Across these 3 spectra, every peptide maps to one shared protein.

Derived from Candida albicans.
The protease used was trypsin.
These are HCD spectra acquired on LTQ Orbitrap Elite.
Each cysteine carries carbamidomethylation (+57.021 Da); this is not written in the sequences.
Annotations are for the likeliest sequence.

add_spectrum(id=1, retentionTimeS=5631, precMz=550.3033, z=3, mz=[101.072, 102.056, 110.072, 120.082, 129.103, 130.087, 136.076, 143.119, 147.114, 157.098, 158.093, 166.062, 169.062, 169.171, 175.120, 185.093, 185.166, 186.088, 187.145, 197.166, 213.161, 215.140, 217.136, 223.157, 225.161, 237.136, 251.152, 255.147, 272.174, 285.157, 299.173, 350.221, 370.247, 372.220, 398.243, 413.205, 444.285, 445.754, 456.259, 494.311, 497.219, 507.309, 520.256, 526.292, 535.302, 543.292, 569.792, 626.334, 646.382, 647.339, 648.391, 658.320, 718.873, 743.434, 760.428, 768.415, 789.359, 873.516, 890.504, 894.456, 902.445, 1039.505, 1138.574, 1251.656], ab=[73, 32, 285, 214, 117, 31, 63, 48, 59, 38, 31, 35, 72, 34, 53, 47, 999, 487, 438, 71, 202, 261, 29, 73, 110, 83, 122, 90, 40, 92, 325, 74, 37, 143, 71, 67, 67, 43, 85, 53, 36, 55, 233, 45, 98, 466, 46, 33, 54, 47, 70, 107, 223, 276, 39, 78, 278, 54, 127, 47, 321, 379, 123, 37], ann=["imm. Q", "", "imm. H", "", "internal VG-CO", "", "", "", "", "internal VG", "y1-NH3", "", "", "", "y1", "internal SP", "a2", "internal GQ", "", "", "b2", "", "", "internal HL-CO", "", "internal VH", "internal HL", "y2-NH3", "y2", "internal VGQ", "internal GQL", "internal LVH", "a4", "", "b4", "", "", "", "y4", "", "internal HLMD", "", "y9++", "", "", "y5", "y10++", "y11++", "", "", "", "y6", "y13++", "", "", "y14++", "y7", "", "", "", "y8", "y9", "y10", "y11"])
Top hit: LVGQLVHLMDSPSPR
ID confidence: confident, 99%

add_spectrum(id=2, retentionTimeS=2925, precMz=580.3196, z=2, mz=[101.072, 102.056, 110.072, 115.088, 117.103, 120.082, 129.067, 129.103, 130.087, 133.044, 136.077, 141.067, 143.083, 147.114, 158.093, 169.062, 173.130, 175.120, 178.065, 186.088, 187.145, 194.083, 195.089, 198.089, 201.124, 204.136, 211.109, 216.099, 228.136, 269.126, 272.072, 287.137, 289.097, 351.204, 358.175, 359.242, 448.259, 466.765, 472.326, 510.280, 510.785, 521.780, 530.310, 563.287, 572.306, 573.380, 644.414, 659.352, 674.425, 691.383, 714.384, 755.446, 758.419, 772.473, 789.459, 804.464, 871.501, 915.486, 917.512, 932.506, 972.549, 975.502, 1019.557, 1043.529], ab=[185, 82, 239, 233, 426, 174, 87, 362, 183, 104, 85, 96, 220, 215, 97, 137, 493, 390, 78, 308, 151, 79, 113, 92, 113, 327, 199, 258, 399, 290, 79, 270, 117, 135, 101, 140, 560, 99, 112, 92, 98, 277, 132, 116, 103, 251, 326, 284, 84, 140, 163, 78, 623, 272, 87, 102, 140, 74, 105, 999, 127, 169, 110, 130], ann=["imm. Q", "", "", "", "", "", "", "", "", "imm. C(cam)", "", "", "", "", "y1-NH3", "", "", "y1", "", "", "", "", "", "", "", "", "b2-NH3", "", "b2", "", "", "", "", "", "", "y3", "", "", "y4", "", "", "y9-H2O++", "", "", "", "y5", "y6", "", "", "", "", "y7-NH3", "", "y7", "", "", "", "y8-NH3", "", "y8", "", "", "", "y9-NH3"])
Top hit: VQCQATLALR
ID confidence: confident, 99%

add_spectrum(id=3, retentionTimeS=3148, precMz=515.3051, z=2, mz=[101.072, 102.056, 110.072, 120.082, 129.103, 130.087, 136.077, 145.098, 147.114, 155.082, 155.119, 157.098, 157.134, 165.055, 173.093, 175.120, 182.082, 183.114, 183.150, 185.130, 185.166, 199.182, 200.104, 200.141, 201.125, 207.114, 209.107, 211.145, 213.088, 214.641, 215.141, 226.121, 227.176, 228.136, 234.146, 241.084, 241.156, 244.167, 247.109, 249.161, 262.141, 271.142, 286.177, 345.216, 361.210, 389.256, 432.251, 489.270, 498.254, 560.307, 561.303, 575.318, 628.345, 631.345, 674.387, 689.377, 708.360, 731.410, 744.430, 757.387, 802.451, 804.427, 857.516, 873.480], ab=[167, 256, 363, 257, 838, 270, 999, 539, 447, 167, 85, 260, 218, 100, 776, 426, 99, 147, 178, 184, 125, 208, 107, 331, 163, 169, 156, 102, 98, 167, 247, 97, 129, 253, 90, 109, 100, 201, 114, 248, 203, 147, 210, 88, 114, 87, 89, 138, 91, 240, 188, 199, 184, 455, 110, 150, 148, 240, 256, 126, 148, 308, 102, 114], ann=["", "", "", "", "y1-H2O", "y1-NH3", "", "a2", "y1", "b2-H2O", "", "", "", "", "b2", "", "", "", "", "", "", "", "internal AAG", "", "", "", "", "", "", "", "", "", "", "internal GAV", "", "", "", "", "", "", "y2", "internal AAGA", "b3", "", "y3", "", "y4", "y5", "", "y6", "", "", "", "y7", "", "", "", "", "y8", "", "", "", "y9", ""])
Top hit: TALLAAGAVDK
ID confidence: confident, 99%

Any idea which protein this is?
Vacuolar protein 8 (VAC8, Q59MN0).

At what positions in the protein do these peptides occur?
LVGQLVHLMDSPSPR (254-268), VQCQATLALR (269-278), TALLAAGAVDK (372-382).

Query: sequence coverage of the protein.
Covered: 36 of 585 residues = 6%.